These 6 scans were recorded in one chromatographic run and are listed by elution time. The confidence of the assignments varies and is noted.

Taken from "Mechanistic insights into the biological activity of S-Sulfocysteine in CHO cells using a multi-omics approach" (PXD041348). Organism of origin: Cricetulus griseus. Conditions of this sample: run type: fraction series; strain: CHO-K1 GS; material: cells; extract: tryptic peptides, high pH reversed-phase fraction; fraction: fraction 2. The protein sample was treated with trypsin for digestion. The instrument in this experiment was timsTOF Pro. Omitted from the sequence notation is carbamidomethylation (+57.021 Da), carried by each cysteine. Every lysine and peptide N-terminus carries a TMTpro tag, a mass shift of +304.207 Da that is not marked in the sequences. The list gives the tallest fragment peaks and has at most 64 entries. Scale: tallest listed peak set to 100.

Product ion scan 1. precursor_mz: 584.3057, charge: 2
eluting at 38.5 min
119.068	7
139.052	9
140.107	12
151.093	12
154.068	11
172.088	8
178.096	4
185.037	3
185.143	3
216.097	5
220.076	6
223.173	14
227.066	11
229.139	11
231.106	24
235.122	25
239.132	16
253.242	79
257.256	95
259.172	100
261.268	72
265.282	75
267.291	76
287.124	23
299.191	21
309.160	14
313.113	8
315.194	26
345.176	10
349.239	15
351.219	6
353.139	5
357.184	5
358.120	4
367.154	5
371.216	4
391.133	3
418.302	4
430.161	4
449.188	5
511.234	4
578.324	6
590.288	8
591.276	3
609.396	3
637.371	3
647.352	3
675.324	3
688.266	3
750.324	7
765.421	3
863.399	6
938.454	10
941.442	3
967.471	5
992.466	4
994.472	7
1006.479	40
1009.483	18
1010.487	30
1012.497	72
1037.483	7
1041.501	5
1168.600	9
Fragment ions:
| m/z | ion |
|---|---|
| 357.184 | y3-18 |
| 367.154 | y6-17^2+ |
| 418.302 | b1 |
| 578.324 | b2 |
| 590.288 | y5 |
| 637.371 | a3 |
| 647.352 | b3-18 |
| 750.324 | y6 |
Interpretation: ICSQAER
Assignment confidence: 0.80

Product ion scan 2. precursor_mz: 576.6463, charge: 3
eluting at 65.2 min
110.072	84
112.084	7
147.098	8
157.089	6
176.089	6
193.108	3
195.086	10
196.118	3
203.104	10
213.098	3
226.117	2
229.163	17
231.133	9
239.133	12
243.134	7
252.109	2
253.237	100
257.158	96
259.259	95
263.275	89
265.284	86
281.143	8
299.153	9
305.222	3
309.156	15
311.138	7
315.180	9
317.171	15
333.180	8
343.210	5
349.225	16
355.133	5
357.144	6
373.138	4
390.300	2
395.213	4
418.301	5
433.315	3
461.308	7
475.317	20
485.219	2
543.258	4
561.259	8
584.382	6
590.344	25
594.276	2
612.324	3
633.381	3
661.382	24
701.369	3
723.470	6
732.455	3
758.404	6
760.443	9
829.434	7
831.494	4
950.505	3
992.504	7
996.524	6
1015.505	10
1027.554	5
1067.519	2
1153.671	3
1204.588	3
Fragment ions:
| m/z | ion |
|---|---|
| 110.072 | immonium H |
| 257.158 | y2-17 |
| 390.300 | a1 |
| 418.301 | b1 |
| 475.317 | b2 |
| 584.382 | a3 |
| 701.369 | y6 |
| 758.404 | y7 |
| 829.434 | y8 |
| 1015.505 | y10 |
| 1027.554 | b8 |
Interpretation: LGHTGEAGPQAMVR
Assignment confidence: 0.90

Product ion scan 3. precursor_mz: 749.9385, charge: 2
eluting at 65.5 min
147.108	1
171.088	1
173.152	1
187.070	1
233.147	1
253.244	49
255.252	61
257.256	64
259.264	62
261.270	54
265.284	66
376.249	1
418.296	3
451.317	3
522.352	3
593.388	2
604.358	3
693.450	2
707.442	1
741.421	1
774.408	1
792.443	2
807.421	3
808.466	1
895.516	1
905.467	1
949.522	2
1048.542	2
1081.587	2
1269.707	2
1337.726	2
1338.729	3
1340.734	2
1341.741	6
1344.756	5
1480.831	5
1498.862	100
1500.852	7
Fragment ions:
| m/z | ion |
|---|---|
| 418.296 | b1 |
| 451.317 | y1 |
| 522.352 | y2 |
| 593.388 | y3 |
| 604.358 | b3 |
| 707.442 | y4 |
| 741.421 | prec-17^2+ |
| 792.443 | b5 |
| 808.466 | y5 |
| 895.516 | y6 |
| 1048.542 | b8 |
| 1081.587 | y8 |
| 1498.862 | prec |
Interpretation: LGESTNAAK
Assignment confidence: 0.90

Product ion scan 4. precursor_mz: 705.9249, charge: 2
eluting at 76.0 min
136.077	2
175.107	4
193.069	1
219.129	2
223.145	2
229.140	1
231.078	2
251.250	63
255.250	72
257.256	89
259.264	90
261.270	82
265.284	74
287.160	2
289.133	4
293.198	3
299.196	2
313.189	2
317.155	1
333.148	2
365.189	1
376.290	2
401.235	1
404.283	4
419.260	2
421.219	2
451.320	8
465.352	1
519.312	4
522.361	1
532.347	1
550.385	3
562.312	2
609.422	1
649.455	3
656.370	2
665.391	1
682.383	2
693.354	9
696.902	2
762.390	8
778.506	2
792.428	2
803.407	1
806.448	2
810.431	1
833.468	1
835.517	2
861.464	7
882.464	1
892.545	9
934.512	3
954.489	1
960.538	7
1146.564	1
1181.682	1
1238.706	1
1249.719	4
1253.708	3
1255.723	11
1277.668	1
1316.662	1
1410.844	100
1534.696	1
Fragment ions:
| m/z | ion |
|---|---|
| 376.290 | a1 |
| 404.283 | b1 |
| 451.320 | y1 |
| 519.312 | b2 |
| 550.385 | y2 |
| 649.455 | y3 |
| 762.390 | b5 |
| 778.506 | y4 |
| 833.468 | a6 |
| 835.517 | y5 |
| 861.464 | b6 |
| 892.545 | y6 |
| 960.538 | b7 |
| 1410.844 | prec |
Interpretation: VDGGEVVK
Assignment confidence: 0.90

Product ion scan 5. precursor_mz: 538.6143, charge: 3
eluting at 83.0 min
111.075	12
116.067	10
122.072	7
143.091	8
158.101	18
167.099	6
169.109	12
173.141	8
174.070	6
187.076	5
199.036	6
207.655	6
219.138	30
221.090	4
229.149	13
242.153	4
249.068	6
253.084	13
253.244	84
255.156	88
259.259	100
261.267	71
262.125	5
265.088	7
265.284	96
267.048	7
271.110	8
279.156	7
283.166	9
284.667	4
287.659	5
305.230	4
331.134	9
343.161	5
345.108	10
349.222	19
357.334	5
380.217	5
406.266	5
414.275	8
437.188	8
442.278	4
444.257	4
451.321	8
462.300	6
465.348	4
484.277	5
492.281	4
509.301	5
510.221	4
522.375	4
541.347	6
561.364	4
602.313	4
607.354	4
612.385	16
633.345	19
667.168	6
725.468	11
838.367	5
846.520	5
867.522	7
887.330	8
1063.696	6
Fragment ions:
| m/z | ion |
|---|---|
| 414.275 | a1 |
| 442.278 | b1 |
| 541.347 | y5 |
| 602.313 | b2 |
| 612.385 | y6 |
| 725.468 | y7 |
Interpretation: HCGDDIAGLVPR
Assignment confidence: 0.90

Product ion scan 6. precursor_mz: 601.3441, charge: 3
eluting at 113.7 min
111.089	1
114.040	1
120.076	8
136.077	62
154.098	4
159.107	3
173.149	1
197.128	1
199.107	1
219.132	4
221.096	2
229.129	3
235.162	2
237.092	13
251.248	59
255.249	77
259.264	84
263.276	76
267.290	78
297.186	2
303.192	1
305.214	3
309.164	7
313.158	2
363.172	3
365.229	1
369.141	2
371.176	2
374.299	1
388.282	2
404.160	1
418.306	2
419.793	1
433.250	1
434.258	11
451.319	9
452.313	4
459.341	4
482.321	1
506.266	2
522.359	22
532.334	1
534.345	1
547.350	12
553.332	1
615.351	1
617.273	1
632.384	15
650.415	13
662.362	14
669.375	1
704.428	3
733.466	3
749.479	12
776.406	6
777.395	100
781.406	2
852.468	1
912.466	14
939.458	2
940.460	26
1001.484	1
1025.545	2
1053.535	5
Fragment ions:
| m/z | ion |
|---|---|
| 136.077 | immonium Y |
| 305.214 | tag ion |
| 434.258 | b1 |
| 451.319 | y1 |
| 522.359 | y2 |
| 547.350 | b2 |
| 650.415 | y3 |
| 662.362 | b3 |
| 749.479 | y4 |
| 777.395 | b4 |
| 912.466 | a5 |
| 940.460 | b5 |
| 1025.545 | a6 |
| 1053.535 | b6 |
Interpretation: EIDDYIVQAK
Assignment confidence: 0.99